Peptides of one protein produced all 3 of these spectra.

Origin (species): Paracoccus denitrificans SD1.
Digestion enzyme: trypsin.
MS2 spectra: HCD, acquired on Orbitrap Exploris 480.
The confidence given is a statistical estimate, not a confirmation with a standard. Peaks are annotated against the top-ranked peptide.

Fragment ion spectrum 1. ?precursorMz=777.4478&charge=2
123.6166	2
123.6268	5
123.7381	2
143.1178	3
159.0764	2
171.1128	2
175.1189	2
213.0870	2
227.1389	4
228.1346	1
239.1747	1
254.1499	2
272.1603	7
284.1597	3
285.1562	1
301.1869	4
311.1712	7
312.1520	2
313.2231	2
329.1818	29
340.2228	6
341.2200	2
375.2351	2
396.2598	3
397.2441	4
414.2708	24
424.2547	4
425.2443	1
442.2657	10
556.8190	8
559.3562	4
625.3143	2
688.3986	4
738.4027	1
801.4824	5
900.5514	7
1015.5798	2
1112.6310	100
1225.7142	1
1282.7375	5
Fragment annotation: 175.1189 -> y1 +R, 375.2351 -> y3 +VT, 559.3562 -> y5 +AI, 688.3986 -> y6 +E, 801.4824 -> y7 +L, 900.5514 -> y8 +V, 1015.5798 -> y9 +D, 1112.6310 -> y10 +P, 556.8190 -> y10++, 1225.7142 -> y11 +I, 1282.7375 -> y12 +G, 159.0764 -> b2 +TG, 272.1603 -> b3 +L, 329.1818 -> b4 +G, 442.2657 -> b5 +I, 254.1499 -> b3-H2O, 311.1712 -> b4-H2O, 424.2547 -> b5-H2O, 301.1869 -> a4, 414.2708 -> a5, 143.1178 -> int GL-CO, 171.1128 -> int GL, 213.0870 -> int PD, 228.1346 -> int GLG, 341.2200 -> int GLGI
Peptide: TGLGIPDVLEAIVTR, very strong

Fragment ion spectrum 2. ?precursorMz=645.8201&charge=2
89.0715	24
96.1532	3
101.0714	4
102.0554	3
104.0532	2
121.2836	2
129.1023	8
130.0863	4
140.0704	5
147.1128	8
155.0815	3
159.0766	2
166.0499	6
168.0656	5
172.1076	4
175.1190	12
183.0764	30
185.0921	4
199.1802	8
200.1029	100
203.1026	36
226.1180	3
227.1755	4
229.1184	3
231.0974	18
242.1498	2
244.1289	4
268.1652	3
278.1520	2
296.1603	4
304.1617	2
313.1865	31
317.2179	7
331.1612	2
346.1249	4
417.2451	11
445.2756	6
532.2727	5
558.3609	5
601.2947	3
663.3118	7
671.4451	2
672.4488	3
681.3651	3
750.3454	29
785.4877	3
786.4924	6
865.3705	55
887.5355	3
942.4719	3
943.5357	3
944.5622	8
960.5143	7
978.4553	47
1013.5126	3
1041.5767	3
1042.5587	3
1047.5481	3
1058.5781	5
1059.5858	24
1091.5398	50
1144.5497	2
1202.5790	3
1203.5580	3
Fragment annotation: 175.1190 -> y1 +R, 304.1617 -> y2 +E, 417.2451 -> y3 +I, 532.2727 -> y4 +D, 663.3118 -> y5 +M, 750.3454 -> y6 +S, 865.3705 -> y7 +D, 978.4553 -> y8 +L, 1091.5398 -> y9 +L, 200.1029 -> b2 +AQ, 313.1865 -> b3 +L, 1202.5790 -> y10-NH3, 601.2947 -> y10-H2O++, 183.0764 -> b2-NH3, 296.1603 -> b3-NH3, 172.1076 -> a2, 199.1802 -> int LL-CO, 227.1755 -> int LL, 229.1184 -> int LD, 242.1498 -> int QL, 101.0714 -> immonium Q, 102.0554 -> immonium E, 104.0532 -> immonium M
Peptide: AQLLDSMDIER, very strong
Looks chimeric with: TEDGTNLLQGLK (2+, m/z 644.84): 147.1128 -> y1, 231.0974 -> b2, 317.2179 -> y3, 346.1249 -> b3, 445.2756 -> y4, 558.3609 -> y5, 671.4451 -> y6, 785.4877 -> y7, 1058.5781 -> y10

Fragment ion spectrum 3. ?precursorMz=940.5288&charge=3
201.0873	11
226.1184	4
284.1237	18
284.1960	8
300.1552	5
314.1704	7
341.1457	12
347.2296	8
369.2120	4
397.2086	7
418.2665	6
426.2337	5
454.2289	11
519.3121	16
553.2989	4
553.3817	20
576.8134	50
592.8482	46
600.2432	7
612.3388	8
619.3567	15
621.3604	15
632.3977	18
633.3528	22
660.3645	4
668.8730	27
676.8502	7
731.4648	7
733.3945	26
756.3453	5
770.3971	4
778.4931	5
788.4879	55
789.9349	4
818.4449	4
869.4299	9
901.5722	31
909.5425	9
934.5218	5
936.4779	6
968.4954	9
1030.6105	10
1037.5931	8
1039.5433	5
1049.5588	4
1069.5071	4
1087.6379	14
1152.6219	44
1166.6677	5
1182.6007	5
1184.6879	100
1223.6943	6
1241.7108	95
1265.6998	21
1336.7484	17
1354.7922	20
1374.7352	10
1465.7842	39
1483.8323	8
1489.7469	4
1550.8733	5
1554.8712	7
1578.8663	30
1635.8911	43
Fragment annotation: 347.2296 -> y3 +SIK, 418.2665 -> y4 +A, 519.3121 -> y5 +T, 632.3977 -> y6 +L, 731.4648 -> y7 +V, 788.4879 -> y8 +G, 901.5722 -> y9 +I, 1030.6105 -> y10 +E, 1087.6379 -> y11 +G, 1184.6879 -> y12 +P, 592.8482 -> y12++, 1241.7108 -> y13 +G, 621.3604 -> y13++, 1354.7922 -> y14 +L, 1483.8323 -> y15 +E, 1554.8712 -> y16 +A, 284.1960 -> b3 +LAV, 553.3817 -> b5 +LR, 778.4931 -> b7 +PQ, 909.5425 -> b8 +M, 1037.5931 -> b9 +Q, 1152.6219 -> b10 +D, 576.8134 -> b10++, 1265.6998 -> b11 +I, 633.3528 -> b11++, 1336.7484 -> b12 +A, 668.8730 -> b12++, 1465.7842 -> b13 +E, 733.3945 -> b13++, 1578.8663 -> b14 +L, 789.9349 -> b14++, 1635.8911 -> b15 +G, 818.4449 -> b15++, 1166.6677 -> y12-H2O, 1223.6943 -> y13-H2O, 660.3645 -> b12-NH3++, 1550.8733 -> a14, 934.5218 -> precursor-H2O+++, 201.0873 -> int AE, 226.1184 -> int PQ, 284.1237 -> int PGE, 300.1552 -> int DIA, 314.1704 -> int IAE, 341.1457 -> int GPGE, 397.2086 -> int ELGP, 454.2289 -> int PGEIG, 553.2989 -> int PGEIGV, 600.2432 -> int PQMQD
Peptide: LAVLRPQMQDIAELGPGEIGVLTASIK, very strong

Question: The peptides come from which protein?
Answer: Elongation factor 4 (lepA, A1BAD7).

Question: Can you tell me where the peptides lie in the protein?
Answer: AQLLDSMDIER (56-66), TGLGIPDVLEAIVTR (183-197), LAVLRPQMQDIAELGPGEIGVLTASIK (255-281).

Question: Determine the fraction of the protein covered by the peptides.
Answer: Of the 614 residues in the protein, the peptides cover 53, or 9%.